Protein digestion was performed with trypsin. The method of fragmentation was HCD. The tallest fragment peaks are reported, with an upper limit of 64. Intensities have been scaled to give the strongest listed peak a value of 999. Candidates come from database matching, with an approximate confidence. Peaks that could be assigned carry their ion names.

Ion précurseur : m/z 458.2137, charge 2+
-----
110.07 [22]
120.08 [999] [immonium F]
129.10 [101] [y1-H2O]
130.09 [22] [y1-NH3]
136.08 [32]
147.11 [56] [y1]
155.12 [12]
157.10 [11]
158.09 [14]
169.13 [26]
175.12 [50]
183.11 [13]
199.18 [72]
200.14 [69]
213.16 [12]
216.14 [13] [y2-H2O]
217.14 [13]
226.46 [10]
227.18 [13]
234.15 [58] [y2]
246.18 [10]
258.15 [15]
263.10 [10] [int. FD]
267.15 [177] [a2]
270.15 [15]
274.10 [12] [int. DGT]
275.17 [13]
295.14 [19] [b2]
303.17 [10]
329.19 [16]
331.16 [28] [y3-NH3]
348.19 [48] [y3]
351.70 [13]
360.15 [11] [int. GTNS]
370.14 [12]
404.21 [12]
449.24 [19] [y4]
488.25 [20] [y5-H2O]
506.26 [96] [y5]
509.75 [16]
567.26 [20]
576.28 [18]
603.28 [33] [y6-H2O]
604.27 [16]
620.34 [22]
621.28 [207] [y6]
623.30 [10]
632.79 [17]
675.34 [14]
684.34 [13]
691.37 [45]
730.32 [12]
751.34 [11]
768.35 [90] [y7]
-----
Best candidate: FFDGTNSK (confidence 99%)
PTMs: none | Formula: C41H58N10O14 | Calculated monoisotopic mass: 914.4134 Da | Precursor mass error: -0.6 ppm | Explained intensity: 74% | Cleavages seen: 7 of 7 | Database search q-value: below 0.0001 | Stretches of unproven order: none